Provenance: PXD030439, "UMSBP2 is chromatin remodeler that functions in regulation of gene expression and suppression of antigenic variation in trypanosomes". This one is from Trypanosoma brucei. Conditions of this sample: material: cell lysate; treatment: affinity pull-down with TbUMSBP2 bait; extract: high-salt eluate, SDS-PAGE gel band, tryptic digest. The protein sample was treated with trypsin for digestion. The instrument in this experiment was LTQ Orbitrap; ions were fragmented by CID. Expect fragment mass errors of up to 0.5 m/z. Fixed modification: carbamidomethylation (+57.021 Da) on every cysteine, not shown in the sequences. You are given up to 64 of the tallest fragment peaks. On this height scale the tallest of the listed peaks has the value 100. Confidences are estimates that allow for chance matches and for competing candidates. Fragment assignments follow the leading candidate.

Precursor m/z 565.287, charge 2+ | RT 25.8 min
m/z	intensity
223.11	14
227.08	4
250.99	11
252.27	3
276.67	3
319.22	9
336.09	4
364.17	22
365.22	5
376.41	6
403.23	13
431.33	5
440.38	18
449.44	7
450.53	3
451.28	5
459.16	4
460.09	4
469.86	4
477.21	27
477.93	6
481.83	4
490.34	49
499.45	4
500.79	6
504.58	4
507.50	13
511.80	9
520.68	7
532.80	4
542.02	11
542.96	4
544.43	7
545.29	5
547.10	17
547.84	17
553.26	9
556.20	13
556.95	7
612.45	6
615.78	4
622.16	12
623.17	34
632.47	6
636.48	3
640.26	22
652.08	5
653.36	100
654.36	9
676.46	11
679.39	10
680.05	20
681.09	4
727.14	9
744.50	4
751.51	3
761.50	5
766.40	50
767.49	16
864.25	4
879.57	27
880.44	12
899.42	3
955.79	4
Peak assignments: 403.23 y3 +NNR, 490.34 y4 +S, 653.36 y5 +Y, 766.40 y6 +L, 879.57 y7 +L, 440.38 y7++, 250.99 b2 +SY, 364.17 b3 +L, 477.21 b4 +L, 640.26 b5 +Y, 727.14 b6 +S, 459.16 b4-H2O, 223.11 a2, 336.09 a3, 556.20 parent-H2O++, 365.22 b3 isotope, 654.36 y5 isotope, 767.49 y6 isotope, 880.44 y7 isotope
Best candidate: SYLLYSNNR
Probability: 99%
Next best: none close
Elemental formula: C50H76N14O16
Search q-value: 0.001
Source protein: Trans-sialidase, putative (30J2.90, Q585U3)